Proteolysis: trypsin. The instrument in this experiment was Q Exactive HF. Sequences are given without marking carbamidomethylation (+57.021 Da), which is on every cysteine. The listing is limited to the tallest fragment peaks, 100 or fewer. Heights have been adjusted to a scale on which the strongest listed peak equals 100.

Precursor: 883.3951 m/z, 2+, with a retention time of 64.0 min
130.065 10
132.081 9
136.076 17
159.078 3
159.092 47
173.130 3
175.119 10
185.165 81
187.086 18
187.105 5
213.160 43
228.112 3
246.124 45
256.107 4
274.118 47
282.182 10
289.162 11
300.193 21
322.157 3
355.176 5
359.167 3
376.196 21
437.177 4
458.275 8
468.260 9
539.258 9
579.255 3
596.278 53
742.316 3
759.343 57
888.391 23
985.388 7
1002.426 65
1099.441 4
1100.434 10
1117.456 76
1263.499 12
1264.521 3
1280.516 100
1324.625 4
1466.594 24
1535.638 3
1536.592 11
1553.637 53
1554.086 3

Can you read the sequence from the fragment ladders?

The precursor ion at m/z 883.3951 carries charge 2+, so its neutral mass is 1764.776 Da.

From the C-terminus, the y series, with water plus one proton (19.018) as its origin:
y1 175.119: +156.101 = R
y2 289.162: +114.043 = N
y3 376.196: +87.034 = S
y4 539.258: +163.062 = Y
y5 596.278: +57.020 = G
y6 759.343: +163.065 = Y
y7 888.391: +129.048 = E
y8 1002.426: +114.035 = N
y9 1117.456: +115.030 = D
y10 1280.516: +163.060 = Y
y11 1466.594: +186.078 = W
y12 1553.637: +87.043 = S
Beyond the last y ion, up to the whole peptide (MH+): 212.15 = a gap (could be L/I + V, in either order)

b series read N-terminus first; origin at a proton (1.007):
b2 213.160: +212.153 = a gap (could be L/I + V, in either order)
b3 300.193: +87.033 = S

Partial sequence: {212.153}SWYDNEYGYSNR.

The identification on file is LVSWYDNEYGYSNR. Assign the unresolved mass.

The gap of 212.153 is LV, calculated 212.152.
Its calculated mass is 1764.774 Da, and the precursor gives 1764.776.

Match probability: 99%
Identified fragments: 175.12 y1; 289.16 y2; 376.20 y3; 539.26 y4; 596.28 y5; 759.34 y6; 888.39 y7; 1002.43 y8; 1117.46 y9; 1280.52 y10; 1466.59 y11; 1553.64 y12; 213.16 b2; 300.19 b3; 359.17 y3-17; 579.26 y5-17; 742.32 y6-17; 985.39 y8-17; 1099.44 y9-18; 1100.43 y9-17; 1263.50 y10-17; 1535.64 y12-18; 1536.59 y12-17; 282.18 b3-18; 468.26 b4-18; 185.17 a2; 246.12 internal SW-28; 256.11 internal SW-18; 274.12 internal SW; 136.08 imm(Y); 159.09 imm(W)